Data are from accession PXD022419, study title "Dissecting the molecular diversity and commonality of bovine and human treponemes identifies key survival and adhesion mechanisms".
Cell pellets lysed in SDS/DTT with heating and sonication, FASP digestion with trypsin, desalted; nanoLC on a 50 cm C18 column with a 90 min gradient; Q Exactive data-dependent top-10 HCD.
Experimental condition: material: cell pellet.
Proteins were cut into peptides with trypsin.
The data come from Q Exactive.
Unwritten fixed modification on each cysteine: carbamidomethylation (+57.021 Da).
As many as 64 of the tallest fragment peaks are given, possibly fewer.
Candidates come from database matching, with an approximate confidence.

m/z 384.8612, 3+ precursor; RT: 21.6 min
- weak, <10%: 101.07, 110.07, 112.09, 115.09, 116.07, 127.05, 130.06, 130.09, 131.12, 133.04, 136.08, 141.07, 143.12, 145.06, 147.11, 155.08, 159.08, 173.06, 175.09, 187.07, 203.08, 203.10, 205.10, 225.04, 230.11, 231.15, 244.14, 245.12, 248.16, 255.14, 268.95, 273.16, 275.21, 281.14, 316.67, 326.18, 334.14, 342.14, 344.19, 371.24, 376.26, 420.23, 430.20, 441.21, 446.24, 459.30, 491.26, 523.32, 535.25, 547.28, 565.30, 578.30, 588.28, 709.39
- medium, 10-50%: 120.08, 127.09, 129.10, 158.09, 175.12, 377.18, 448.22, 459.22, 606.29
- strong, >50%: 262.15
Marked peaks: y1 +R 175.12 | y2 +S 262.15 | y3 +D 377.18 | y4 +A 448.22 | y5 +V 547.28 | b2 +SG 145.06 | b3 +K 273.16 | b4 +A 344.19 | b5 +D 459.22 | b5 2+ 230.11 | b6 +F 606.29 | y1-NH3 158.09 | y2-H2O 244.14 | y2-NH3 245.12 | y4-H2O 430.20 | b2-H2O 127.05 | b3-H2O 255.14 | b4-H2O 326.18 | b5-H2O 441.21 | b6-H2O 588.28 | a6 578.30 | AD-CO internal 159.08 | AD internal 187.07 | ADF internal 334.14 | immonium R-NH3 112.09 | immonium F 120.08
Potential peptides:
#1 SGKADFVADSR, confident
Modifications: none
Chemical formula: C48H77N15O18
Mass error: +4.0 ppm
Explained intensity: 61%
Cleavages seen: 9 of 10
Neutral mass: 1151.562 Da